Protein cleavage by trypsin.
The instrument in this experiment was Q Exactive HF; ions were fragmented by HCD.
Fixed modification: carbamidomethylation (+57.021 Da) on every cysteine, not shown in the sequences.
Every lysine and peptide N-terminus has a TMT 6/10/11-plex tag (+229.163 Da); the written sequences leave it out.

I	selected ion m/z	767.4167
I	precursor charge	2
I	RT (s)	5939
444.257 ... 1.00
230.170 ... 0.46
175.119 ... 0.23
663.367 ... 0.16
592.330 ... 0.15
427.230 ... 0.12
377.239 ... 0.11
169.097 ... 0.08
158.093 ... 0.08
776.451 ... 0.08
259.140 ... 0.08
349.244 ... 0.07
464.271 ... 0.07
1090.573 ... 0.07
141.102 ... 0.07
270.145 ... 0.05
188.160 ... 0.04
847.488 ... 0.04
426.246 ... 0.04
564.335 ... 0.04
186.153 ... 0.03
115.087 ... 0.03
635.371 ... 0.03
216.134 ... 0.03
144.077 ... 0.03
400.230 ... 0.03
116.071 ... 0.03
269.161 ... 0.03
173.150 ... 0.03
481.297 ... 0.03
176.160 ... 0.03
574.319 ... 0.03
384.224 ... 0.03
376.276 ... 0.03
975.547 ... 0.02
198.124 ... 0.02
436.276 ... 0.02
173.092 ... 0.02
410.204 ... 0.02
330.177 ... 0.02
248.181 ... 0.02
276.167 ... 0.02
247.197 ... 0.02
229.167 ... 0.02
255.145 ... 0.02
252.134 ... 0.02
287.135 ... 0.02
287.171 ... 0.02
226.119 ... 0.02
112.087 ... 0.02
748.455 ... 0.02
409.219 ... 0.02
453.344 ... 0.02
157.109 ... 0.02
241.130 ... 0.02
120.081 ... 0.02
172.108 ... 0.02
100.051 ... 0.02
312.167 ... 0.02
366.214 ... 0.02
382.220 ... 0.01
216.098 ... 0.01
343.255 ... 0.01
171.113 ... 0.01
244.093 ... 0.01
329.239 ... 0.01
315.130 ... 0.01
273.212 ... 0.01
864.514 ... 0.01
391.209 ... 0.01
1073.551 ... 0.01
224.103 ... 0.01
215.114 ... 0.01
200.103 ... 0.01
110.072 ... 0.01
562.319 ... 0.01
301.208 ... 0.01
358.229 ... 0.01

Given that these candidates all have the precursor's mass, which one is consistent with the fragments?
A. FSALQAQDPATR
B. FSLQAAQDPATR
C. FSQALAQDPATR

Pick C, FSQALAQDPATR.

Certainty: almost certain
Peak identities: 444.257 [y4]; 230.170 [tag ion]; 175.119 [y1]; 663.367 [b4]; 592.330 [b3]; 427.230 [y4-NH3]; 377.239 [b1]; 169.097 [int. PA]; 158.093 [y1-NH3]; 776.451 [b5]; 259.140 [y2-NH3]; 349.244 [a1]; 464.271 [b2]; 1090.573 [b8]; 141.102 [int. PA-CO]; 270.145 [int. PAT]; 847.488 [b6]; 426.246 [y4-H2O]; 564.335 [a3]; 635.371 [a4]; 574.319 [b3-H2O]; 384.224 [int. QALA]; 975.547 [b7]; 436.276 [a2]; 173.092 [int. AT]; 330.177 [y3-NH3]; 276.167 [y2]; 252.134 [int. PAT-H2O]; 287.135 [int. SQA]; 112.087 [R-NH3 immonium]; 748.455 [a5]; 157.109 [y1-H2O]; 120.081 [F immonium]; 172.108 [int. QA-CO]; 216.098 [int. SQ]; 244.093 [int. QD]; 315.130 [int. AQD]; 1073.551 [b8-NH3]; 200.103 [int. QA]